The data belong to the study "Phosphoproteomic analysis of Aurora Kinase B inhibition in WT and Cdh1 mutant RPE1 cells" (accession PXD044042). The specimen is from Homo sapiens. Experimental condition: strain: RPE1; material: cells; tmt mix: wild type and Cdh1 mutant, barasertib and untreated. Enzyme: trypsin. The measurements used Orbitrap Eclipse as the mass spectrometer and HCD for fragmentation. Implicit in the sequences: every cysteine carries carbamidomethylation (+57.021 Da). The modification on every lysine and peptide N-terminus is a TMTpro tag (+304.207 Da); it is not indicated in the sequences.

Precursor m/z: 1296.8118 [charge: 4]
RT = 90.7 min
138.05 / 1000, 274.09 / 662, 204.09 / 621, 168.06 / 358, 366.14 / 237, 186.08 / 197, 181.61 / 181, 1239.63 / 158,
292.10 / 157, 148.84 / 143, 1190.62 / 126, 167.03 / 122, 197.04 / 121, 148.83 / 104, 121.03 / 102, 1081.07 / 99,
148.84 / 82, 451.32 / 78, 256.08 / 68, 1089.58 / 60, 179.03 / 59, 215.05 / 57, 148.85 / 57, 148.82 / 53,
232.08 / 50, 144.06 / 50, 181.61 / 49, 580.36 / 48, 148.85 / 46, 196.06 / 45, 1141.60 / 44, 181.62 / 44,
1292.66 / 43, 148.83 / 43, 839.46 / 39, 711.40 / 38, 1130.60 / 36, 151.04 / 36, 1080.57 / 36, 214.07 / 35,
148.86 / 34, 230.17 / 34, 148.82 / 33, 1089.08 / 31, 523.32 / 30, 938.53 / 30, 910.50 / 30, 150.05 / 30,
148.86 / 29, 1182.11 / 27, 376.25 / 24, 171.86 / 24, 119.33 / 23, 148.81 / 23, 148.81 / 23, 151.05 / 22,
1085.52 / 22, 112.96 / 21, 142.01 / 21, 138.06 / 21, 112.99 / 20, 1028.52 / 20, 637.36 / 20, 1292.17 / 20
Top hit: AFNSTLPTMAQMEK plus an N-glycan near 3007 Da; its composition is open [0.90]
Neutral mass: 5183.218 Da
Peak labels:
138.05 / 1000 [ox HexNAc fragment], 274.09 / 662 [ox NeuAc-H2O], 204.09 / 621 [ox HexNAc], 168.06 / 358 [ox HexNAc-2H2O], 366.14 / 237 [ox HexHexNAc], 186.08 / 197 [ox HexNAc-H2O], 181.61 / 181 [none], 1239.63 / 158 [y8],
292.10 / 157 [ox NeuAc], 148.84 / 143 [none], 1190.62 / 126 [Y1++], 167.03 / 122 [none], 197.04 / 121 [none], 148.83 / 104 [none], 121.03 / 102 [none], 1081.07 / 99 [none],
148.84 / 82 [none], 451.32 / 78 [y1], 256.08 / 68 [none], 1089.58 / 60 [Y0++ 13C], 179.03 / 59 [none], 215.05 / 57 [none], 148.85 / 57 [none], 148.82 / 53 [none],
232.08 / 50 [none], 144.06 / 50 [ox HexNAc fragment], 181.61 / 49 [none], 580.36 / 48 [y2], 148.85 / 46 [none], 196.06 / 45 [none], 1141.60 / 44 [none], 181.62 / 44 [none],
1292.66 / 43 [none], 148.83 / 43 [none], 839.46 / 39 [y4], 711.40 / 38 [y3], 1130.60 / 36 [none], 151.04 / 36 [none], 1080.57 / 36 [none], 214.07 / 35 [none],
148.86 / 34 [none], 230.17 / 34 [none], 148.82 / 33 [none], 1089.08 / 31 [Y0++], 523.32 / 30 [b2], 938.53 / 30 [b6], 910.50 / 30 [y5], 150.05 / 30 [none],
148.86 / 29 [none], 1182.11 / 27 [none], 376.25 / 24 [b1], 171.86 / 24 [none], 119.33 / 23 [none], 148.81 / 23 [none], 148.81 / 23 [none], 151.05 / 22 [none],
1085.52 / 22 [none], 112.96 / 21 [none], 142.01 / 21 [none], 138.06 / 21 [none], 112.99 / 20 [none], 1028.52 / 20 [none], 637.36 / 20 [b3], 1292.17 / 20 [Y2++]